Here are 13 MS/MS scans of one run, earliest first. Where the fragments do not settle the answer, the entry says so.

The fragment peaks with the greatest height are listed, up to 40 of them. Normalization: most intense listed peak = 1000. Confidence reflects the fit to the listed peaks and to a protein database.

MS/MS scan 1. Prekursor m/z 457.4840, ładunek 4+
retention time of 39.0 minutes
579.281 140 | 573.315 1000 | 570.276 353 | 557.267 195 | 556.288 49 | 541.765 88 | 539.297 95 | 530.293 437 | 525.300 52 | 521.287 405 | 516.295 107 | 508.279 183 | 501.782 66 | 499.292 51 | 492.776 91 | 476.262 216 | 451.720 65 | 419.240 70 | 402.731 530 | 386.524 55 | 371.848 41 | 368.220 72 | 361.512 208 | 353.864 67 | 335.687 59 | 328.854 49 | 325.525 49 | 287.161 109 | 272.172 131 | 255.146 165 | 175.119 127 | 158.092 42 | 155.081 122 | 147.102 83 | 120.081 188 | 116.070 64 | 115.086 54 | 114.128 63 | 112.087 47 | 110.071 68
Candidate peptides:
#1 [TMTpro]-HRHS[Phospho]PTGPPGFPR (99%)
Chemical formula: C72[13C]7H121N24[15N]2O22P
Calculated mass: 1825.9062 Da
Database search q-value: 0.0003
Observed mass: 1825.907 Da
Peaks accounted for: 573.315 y5+ | 402.731 b4-H3PO4++ | 530.293 b7-H3PO4++ | 570.276 b7-H2O++ | 476.262 y4+ | 120.081 immonium F | 255.146 y2-NH3+ | 579.281 b7++ | 272.172 y2+ | 175.119 y1+ | 155.081 internal-GP | 287.161 y5++ | 541.765 b6-H2O++ | 368.220 b3++ | 419.240 y3+ | 110.071 immonium H | 501.782 b6-H3PO4++ | 451.720 b4++ | 335.687 y6++ | 386.524 b7+++ | 556.288 y5-NH3+ | 112.087 immonium R-NH3 | 158.092 y1-NH3+

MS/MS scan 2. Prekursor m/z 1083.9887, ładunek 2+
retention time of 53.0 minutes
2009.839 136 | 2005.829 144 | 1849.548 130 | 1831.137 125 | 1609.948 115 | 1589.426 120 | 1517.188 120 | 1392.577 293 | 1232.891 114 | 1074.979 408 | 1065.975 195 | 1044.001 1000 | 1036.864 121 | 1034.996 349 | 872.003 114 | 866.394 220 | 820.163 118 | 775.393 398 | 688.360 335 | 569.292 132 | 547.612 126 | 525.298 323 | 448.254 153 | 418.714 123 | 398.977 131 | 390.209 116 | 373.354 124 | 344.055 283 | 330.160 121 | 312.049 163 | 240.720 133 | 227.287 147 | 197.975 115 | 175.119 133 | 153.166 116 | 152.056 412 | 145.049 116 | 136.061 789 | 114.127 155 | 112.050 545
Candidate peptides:
#1 [TMTpro]-GYYSPY[Phospho]SVSGSGSTAGSR (90%)
Chemical formula: C84[13C]7H137N22[15N]2O35P
Calculated mass: 2165.9591 Da
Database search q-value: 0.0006
Observed mass: 2165.963 Da
Peaks accounted for: 1074.979 precursor-H2O++ | 775.393 b4+ | 1034.996 precursor-H3PO4++ | 688.360 b3+ | 525.298 b2+ | 1392.577 y14+ | 866.394 y10+ | 175.119 y1+ | 390.209 y4+

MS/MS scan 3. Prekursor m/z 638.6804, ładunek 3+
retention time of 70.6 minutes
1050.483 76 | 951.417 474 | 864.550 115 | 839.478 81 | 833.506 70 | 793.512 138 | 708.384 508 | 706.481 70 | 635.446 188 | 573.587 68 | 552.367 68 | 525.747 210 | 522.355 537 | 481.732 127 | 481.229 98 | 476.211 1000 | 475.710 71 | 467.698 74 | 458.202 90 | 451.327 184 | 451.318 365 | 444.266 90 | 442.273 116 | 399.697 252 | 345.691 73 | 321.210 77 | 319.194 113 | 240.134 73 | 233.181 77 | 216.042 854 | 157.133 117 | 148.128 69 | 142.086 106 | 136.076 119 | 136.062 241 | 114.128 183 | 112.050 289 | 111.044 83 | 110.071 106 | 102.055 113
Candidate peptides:
#1 [TMTpro]-TSSQY[Phospho]VASAIAK[TMTpro] (99%)
Chemical formula: C69[13C]14H139N16[15N]4O28P
Calculated mass: 1913.0156 Da
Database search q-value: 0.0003
Observed mass: 1913.019 Da
Peaks accounted for: 216.042 immonium Y(ph) | 522.355 y2+ | 708.384 b4+ | 951.417 b5+ | 451.318 y1+ | 635.446 y3+ | 793.512 y5+ | 136.076 immonium Y | 864.550 y6+ | 1050.483 b6+ | 706.481 y4+

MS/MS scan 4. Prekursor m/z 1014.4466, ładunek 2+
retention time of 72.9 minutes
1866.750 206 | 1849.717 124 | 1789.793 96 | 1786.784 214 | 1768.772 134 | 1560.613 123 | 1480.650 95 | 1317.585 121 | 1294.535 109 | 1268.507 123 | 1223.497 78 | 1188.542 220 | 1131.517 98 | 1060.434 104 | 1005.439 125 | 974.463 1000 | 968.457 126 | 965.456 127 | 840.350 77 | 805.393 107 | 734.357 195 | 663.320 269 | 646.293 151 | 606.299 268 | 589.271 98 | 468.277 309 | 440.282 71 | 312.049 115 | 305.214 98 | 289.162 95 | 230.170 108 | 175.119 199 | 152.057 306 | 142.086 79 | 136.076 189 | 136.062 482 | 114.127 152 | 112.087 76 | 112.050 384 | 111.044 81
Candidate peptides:
#1 [TMTpro]-YY[Phospho]EGYYAAGPGYGGR (98%)
Chemical formula: C85[13C]7H124N19[15N]2O29P
Calculated mass: 2026.8787 Da
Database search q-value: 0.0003
Observed mass: 2026.879 Da
Peaks accounted for: 468.277 b1+ | 663.320 y7+ | 606.299 y6+ | 1188.542 y12+ | 175.119 y1+ | 734.357 y8+ | 136.076 immonium Y | 646.293 y7-NH3+ | 965.456 precursor-H3PO4++ | 968.457 y10+ | 1005.439 precursor-H2O++ | 1560.613 y14+ | 1317.585 y13+ | 1294.535 b7+ | 805.393 y9+ | 1060.434 b5+ | 305.214 cleaved tag | 589.271 y6-NH3+ | 1131.517 y11+ | 289.162 y3+ | 1223.497 b6+ | 840.350 b3+ | 112.087 immonium R-NH3 | 440.282 a1+

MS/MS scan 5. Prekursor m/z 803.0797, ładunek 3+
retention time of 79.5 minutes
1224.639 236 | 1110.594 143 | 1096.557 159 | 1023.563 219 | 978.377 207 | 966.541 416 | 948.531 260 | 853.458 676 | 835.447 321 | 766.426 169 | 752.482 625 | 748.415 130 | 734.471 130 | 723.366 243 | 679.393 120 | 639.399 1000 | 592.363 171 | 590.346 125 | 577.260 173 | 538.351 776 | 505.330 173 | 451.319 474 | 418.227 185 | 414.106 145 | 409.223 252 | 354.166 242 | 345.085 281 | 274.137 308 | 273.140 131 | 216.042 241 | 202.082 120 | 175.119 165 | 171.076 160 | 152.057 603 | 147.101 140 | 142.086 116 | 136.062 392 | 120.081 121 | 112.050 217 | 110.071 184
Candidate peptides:
#1 [TMTpro]-SLSSSSIGSNSTY[Phospho]LTSK[TMTpro] (85%)
#2 [TMTpro]-SLSSSSIGSNST[Phospho]YLTSK[TMTpro] (10%)
Chemical formula: C87[13C]14H170N21[15N]4O39P
Calculated mass: 2406.2176 Da
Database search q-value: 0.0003
Observed mass: 2406.217 Da
Peaks accounted for (first sequence): 639.399 y3+ | 538.351 y2+ | 853.458 b6+ | 752.482 y4+ | 451.319 y1+ | 966.541 b7+ | 835.447 b6-H2O+ | 345.085 internal-TY[Phospho] | 948.531 b7-H2O+ | 216.042 immonium Y(ph) | 1224.639 b10+ | 1023.563 b8+ | 505.330 b2+ | 592.363 b3+ | 766.426 b5+ | 1096.557 y6+ | 1110.594 b9+ | 748.415 b5-H2O+ | 734.471 y4-H2O+ | 202.082 internal-SN | 679.393 b4+

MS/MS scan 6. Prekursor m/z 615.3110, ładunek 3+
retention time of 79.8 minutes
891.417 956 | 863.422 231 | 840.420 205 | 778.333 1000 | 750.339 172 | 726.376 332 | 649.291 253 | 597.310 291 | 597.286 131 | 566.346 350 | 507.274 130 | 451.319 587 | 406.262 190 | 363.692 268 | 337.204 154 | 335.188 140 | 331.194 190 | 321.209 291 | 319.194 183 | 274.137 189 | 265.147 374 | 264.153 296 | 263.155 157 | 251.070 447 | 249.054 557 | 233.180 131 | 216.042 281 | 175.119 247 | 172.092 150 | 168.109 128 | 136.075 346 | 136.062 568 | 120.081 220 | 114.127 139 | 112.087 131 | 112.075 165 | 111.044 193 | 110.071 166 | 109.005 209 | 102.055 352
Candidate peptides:
#1 [TMTpro]-TY[Phospho]ELLNC[Carbamidomethyl]DK[TMTpro] (99%)
Chemical formula: C65[13C]14H129N14[15N]4O27PS
Calculated mass: 1842.9084 Da
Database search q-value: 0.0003
Observed mass: 1842.911 Da
Peaks accounted for: 778.333 b3+ | 891.417 b4+ | 451.319 y1+ | 102.055 immonium E | 566.346 y2+ | 136.075 immonium Y | 726.376 y3+ | 216.042 immonium Y(ph) | 363.692 y3++ | 649.291 b2+ | 863.422 a4+ | 840.420 y4+ | 406.262 b1+ | 750.339 a3+

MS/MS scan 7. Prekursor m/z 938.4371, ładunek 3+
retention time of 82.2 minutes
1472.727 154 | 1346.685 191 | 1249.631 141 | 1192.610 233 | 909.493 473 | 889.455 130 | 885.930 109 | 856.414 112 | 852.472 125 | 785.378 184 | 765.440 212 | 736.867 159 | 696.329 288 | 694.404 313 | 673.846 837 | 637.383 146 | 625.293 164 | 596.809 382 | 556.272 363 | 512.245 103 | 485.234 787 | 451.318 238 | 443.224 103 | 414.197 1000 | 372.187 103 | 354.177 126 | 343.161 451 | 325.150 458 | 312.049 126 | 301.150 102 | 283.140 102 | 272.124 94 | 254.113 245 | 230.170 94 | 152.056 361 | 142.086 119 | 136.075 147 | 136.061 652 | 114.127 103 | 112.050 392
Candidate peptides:
#1 [Acetyl]-AASAAAASAAAASAASGS[Phospho]PGPGEGSAGGEK[TMTpro] (80%)
#2 [Acetyl]-AASAAAASAAAAS[Phospho]AASGSPGPGEGSAGGEK[TMTpro] (10%)
#3 [Acetyl]-AASAAAASAAAASAAS[Phospho]GSPGPGEGSAGGEK[TMTpro] (5%)
Observed mass: 2812.289 Da
Peaks accounted for (first sequence): 414.197 b5+ | 673.846 y12++ | 485.234 b6+ | 909.493 y7+ | 325.150 b4-H2O+ | 343.161 b4+ | 596.809 y10++ | 556.272 b7+ | 694.404 y4+ | 696.329 b9-H2O+ | 254.113 b3-H2O+ | 451.318 y1+ | 1192.610 y10+ | 765.440 y5+ | 1346.685 y12+ | 785.378 b10+ | 625.293 b8-H2O+ | 736.867 y14-H3PO4++ | 1472.727 y14-H3PO4+ | 637.383 y3+ | 1249.631 y11+ | 852.472 y6+ | 856.414 b11+ | 301.150 internal-ASAA | 272.124 b3+

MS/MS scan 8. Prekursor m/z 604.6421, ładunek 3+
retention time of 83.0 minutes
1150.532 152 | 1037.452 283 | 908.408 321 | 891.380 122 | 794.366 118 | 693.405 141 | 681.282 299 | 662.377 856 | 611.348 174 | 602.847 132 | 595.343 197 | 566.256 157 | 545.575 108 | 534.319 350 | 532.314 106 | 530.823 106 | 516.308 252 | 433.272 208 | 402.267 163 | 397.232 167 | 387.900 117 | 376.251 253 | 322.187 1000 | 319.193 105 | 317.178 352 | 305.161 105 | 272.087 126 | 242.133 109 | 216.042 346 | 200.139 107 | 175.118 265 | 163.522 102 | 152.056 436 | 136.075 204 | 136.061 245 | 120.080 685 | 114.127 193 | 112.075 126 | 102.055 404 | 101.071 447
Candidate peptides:
#1 [TMTpro]-AGTQIENIDEDFR (99%)
Chemical formula: C71[13C]7H123N19[15N]2O28
Calculated mass: 1810.9022 Da
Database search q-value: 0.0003
Observed mass: 1810.904 Da
Peaks accounted for: 322.187 y2+ | 662.377 b4+ | 120.080 immonium F | 101.071 immonium Q | 102.055 immonium E | 534.319 b3+ | 908.408 y7+ | 681.282 y5+ | 1037.452 y8+ | 175.118 y1+ | 376.251 b1+ | 516.308 b3-H2O+ | 433.272 b2+ | 566.256 y4+ | 1150.532 y9+ | 891.380 y7-NH3+ | 794.366 y6+ | 305.161 y2-NH3+

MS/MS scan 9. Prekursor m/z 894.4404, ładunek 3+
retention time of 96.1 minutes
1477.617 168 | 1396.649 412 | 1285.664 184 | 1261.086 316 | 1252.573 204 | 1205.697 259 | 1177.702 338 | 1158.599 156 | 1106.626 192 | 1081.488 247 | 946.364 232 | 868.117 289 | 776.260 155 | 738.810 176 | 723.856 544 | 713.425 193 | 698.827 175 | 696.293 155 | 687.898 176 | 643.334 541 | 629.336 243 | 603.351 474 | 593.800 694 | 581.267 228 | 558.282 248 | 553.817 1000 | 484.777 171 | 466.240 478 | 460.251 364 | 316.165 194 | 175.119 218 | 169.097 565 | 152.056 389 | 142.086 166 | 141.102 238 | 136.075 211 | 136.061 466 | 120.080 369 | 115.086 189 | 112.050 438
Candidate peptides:
#1 [TMTpro]-QRPY[Phospho]SVAVPAFSQGLDDYGAR (90%)
Chemical formula: C110[13C]7H179N30[15N]2O38P
Calculated mass: 2680.2971 Da
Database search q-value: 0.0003
Observed mass: 2680.299 Da
Peaks accounted for: 593.800 b7++ | 643.334 b8++ | 466.240 y4+ | 1396.649 y13+ | 120.080 immonium F | 558.282 b6++ | 1081.488 y10+ | 581.267 y5+ | 175.119 y1+ | 136.075 immonium Y | 316.165 internal-PAF | 1285.664 b8+ | 698.827 y13++ | 696.293 y6+

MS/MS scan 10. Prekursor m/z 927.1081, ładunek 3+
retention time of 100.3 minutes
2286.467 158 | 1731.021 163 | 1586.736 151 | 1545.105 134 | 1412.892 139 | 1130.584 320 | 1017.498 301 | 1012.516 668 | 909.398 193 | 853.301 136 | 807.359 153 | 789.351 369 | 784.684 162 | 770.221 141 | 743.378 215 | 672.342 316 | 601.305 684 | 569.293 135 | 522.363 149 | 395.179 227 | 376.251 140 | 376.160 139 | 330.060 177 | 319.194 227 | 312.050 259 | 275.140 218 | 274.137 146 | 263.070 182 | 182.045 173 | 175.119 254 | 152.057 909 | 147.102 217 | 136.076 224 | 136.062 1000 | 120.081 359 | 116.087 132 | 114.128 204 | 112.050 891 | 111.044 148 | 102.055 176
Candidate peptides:
#1 [TMTpro]-AY[Phospho]TSPLIDM[Oxidation]FNNPATAAPNSQR (90%)
Chemical formula: C111[13C]7H185N30[15N]2O41PS
Calculated mass: 2778.3009 Da
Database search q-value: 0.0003
Observed mass: 2778.302 Da
Peaks accounted for: 601.305 y5+ | 1012.516 y10+ | 789.351 b4-H2O+ | 120.081 immonium F | 1130.584 b7+ | 672.342 y6+ | 1017.498 b6+ | 175.119 y1+ | 136.076 immonium Y | 743.378 y7+ | 807.359 b4+ | 376.251 b1+ | 376.160 internal-FNN

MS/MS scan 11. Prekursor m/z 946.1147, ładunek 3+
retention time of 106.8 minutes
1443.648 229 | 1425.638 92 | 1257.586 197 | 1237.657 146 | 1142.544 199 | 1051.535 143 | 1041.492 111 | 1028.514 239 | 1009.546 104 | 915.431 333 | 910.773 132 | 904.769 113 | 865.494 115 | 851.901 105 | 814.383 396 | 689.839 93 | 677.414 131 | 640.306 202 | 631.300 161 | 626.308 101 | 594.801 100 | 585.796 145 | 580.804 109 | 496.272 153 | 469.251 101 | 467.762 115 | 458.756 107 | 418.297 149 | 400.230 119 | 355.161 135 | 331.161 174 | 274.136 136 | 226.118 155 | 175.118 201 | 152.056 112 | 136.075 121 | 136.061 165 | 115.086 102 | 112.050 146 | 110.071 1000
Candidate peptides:
#1 [TMTpro]-ATLSSTSGLDLMSESGEGEIS[Phospho]PQR (85%)
Chemical formula: C107[13C]7H192N29[15N]2O48PS
Calculated mass: 2835.3170 Da
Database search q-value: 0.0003
Observed mass: 2835.322 Da
Peaks accounted for: 175.118 y1+ | 1237.657 b10+ | 677.414 b4+ | 400.230 y3+ | 865.494 b6+ | 1041.492 y10-H3PO4+ | 1009.546 b8+ | 469.251 y4-H3PO4+

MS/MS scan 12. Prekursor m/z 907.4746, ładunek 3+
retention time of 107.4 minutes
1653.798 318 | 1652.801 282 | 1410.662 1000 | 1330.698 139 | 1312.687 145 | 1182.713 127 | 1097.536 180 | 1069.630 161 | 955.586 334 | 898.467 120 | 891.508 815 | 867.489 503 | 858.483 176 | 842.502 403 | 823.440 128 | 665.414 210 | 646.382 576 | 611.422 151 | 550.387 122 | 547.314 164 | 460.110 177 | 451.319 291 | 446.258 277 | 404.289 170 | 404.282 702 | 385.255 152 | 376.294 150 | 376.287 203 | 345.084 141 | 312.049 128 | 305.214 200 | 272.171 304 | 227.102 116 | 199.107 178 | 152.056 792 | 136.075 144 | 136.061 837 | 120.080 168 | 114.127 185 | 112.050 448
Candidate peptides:
#1 [TMTpro]-QNVPVINITY[Phospho]DSTPEDVK[TMTpro] (75%)
#2 [TMTpro]-QNVPVINITYDST[Phospho]PEDVK[TMTpro] (10%)
Observed mass: 2719.402 Da
Peaks accounted for (first sequence): 891.508 y5+ | 646.382 b3+ | 842.502 b5+ | 955.586 b6+ | 451.319 y1+ | 446.258 y5++ | 665.414 y3+ | 305.214 cleaved tag | 460.110 internal-TY[Phospho]D | 547.314 b2+ | 1069.630 b7+ | 136.075 immonium Y | 1182.713 b8+ | 550.387 y2+

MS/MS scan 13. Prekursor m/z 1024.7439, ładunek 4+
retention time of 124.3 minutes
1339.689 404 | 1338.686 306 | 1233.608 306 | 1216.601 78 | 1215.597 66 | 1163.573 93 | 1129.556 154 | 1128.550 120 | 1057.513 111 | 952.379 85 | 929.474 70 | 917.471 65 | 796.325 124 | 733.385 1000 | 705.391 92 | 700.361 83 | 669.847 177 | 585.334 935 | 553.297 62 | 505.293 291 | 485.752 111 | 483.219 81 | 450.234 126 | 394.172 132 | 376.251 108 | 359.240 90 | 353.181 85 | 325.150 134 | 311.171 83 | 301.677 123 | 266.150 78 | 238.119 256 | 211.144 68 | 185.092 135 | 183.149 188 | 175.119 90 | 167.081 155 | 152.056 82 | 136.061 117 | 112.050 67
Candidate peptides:
#1 [TMTpro]-AEPMPSASSAPPASSLY[Phospho]SSPVNSSAPLAEDIDPELAR (55%)
#2 [TMTpro]-AEPMPSASSAPPASSLYSS[Phospho]PVNSSAPLAEDIDPELAR (15%)
Observed mass: 4094.946 Da
Peaks accounted for (first sequence): 733.385 b4+ | 585.334 y5+ | 1339.689 y12+ isotope | 1338.686 y12+ | 1233.608 b10+ | 505.293 b2+ | 183.149 internal-PL-CO | 669.847 y12++ | 167.081 internal-PS-H2O | 1129.556 y10+ isotope | 185.092 internal-PS | 1128.550 y10+ | 1057.513 y9+ | 376.251 b1+ | 705.391 a4+ | 175.119 y1+ | 359.240 y3+ | 353.181 internal-SAPP | 311.171 internal-PVN | 700.361 y6+ | 1216.601 b10-H2O+ isotope | 266.150 internal-APP | 211.144 internal-PL | 1215.597 b10-H2O+ | 917.471 b6+ | 553.297 internal-PPASSL

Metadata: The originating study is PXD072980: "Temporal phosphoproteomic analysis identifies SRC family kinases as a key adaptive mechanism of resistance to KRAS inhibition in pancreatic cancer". The sample comes from Homo sapiens. Proteins were digested with trypsin. Mass spectrometer Orbitrap Exploris 480, fragmentation HCD.